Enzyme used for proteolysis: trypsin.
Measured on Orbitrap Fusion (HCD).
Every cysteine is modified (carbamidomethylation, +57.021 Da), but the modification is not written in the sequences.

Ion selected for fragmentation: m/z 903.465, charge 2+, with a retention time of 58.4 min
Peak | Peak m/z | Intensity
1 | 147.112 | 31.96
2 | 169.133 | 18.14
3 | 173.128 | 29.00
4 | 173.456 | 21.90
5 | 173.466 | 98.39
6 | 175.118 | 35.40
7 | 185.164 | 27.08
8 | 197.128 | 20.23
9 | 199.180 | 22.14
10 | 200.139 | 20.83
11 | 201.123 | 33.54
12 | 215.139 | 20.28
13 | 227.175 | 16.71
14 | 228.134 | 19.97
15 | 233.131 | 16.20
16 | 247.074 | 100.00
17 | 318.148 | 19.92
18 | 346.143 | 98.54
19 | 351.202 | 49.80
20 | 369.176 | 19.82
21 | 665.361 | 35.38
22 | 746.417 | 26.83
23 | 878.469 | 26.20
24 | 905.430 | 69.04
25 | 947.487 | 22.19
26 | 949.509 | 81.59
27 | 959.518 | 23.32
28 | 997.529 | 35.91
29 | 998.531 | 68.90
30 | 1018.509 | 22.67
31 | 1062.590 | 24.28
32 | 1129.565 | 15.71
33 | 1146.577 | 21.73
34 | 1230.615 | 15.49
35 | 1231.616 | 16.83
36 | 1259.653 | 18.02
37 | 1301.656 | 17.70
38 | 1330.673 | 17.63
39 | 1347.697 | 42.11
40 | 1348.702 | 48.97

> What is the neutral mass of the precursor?
1804.915 Da, found by subtracting 1.00728 from the m/z and multiplying the difference by 2.

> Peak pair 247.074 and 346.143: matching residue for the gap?
Delta = 99.069; match: valine (V) (residue mass 99.068).

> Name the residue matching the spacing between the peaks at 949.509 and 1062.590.
The distance between the peaks is 113.081, which fits the residue mass of leucine or isoleucine (L/I), 113.084.

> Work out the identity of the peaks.
147.112 is y1 +K | 351.202 is y3 +GF | 665.361 is y6 +NTV | 878.469 is y8 +NV | 949.509 is y9 +A | 1062.590 is y10 +I | 1347.697 is y13 +GNN | 247.074 is b2 +MD | 346.143 is b3 +V | 746.417 is y7-H2O | 1330.673 is y13-NH3 | 318.148 is a3 | 173.128 is int. TV-CO | 200.139 is int. NI-CO | 201.123 is int. TV | 228.134 is int. NI | 1348.702 is y13 M+1

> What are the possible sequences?
MDVIGNNIANVNTVGFK - almost certain, 99%

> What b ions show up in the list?
b2 and b3.